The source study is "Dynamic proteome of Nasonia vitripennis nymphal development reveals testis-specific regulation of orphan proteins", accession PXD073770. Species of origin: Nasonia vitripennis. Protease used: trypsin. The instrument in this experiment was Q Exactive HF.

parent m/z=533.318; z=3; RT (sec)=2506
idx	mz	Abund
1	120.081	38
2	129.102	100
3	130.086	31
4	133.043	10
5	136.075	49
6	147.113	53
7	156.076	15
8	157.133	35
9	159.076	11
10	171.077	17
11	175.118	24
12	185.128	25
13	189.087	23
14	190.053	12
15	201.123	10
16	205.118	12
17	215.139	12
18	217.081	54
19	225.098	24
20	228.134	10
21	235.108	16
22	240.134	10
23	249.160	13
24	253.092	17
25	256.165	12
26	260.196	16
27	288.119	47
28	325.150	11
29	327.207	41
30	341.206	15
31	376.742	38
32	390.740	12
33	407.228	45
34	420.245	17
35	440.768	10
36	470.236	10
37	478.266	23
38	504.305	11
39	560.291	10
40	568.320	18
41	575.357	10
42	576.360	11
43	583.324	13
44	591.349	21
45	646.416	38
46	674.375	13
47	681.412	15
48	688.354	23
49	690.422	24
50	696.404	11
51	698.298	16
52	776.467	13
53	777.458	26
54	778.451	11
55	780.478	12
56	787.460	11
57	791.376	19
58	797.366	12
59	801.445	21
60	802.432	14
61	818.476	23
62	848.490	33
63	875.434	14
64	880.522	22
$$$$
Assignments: 147.113: y1+ +K | 407.228: y3+ +PY | 478.266: y4+ +A | 591.349: y5+ +I | 690.422: y6+ +V | 818.476: y7+ +Q | 568.320: b5+ | 341.206: b6++ +I | 780.478: b7+ +V | 390.740: b7++ | 504.305: b9++ +QV | 129.102: y1-H2O+ | 130.086: y1-NH3+ | 801.445: y7-NH3+ | 136.075: imm Y
Top candidate: GRKPEIVQVIAPYK
P(correct): 99%
Other candidates: none found
Formula: C74H124N20O19
Monoisotopic mass: 1596.9352 Da
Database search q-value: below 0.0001
Measured neutral mass: 1596.932 Da
Order not fixed by the main ion series: G1-E5, P12-Y13
Apparently also in the isolation window: TDAMIITATK/2 at m/z 532.79, with 217.081: b2+ | 288.119: b3+ | 420.245: y4+ | 646.416: y6+ | 777.458: y7+ | 848.490: y8+